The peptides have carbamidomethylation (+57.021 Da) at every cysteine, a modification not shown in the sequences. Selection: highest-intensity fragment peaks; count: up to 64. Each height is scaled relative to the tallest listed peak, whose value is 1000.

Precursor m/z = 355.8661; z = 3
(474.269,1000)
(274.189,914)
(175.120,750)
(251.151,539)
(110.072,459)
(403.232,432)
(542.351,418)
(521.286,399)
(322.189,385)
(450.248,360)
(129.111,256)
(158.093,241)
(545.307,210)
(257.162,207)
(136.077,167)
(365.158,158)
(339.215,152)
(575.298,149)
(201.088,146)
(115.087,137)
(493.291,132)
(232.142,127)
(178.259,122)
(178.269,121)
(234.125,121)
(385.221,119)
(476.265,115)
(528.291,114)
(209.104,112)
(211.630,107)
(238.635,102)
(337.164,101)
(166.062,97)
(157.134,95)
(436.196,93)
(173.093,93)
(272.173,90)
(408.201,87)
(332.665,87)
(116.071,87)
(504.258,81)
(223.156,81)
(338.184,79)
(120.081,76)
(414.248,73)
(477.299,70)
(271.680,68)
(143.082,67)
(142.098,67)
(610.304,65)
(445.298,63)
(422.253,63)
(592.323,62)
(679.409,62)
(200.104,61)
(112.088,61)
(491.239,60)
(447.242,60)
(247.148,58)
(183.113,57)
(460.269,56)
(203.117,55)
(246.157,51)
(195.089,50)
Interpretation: LHAQAAAEVR
Match confidence: 0.99
Modifications: none
Formula: C45H76N16O14
Monoisotopic mass: 1064.5727 Da
Bond coverage: 8 of 9
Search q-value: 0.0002
Source protein: Cytochrome P450 monooxygenase protein (RHE_PD00251, Q8KLD8)
Species: Rhizobium etli
Measured neutral mass: 1064.576 Da
Matched peaks:
175.120 → y1
274.189 → y2
403.232 → y3
474.269 → y4
545.307 → y5
251.151 → b2
322.189 → b3
450.248 → b4
521.286 → b5
592.323 → b6
158.093 → y1-NH3
257.162 → y2-NH3
385.221 → y3-H2O
504.258 → b5-NH3
575.298 → b6-NH3
223.156 → a2
422.253 → a4
493.291 → a5
115.087 → int AA-CO
143.082 → int AA
173.093 → int AE-CO
200.104 → int AQ
201.088 → int AE
209.104 → int HA
337.164 → int HAQ
408.201 → int HAQA
110.072 → immonium H
112.088 → immonium R-NH3

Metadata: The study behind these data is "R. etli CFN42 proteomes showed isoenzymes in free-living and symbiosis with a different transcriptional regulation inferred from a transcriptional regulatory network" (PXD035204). The specimen is from Rhizobium etli CFN 42. Sample conditions: strain: CFN42; material: bacteroids from root nodules; setting: symbiosis with Phaseolus vulgaris; time: 18 days post-inoculation. The peptides result from digestion with trypsin. Measured on LTQ (HCD).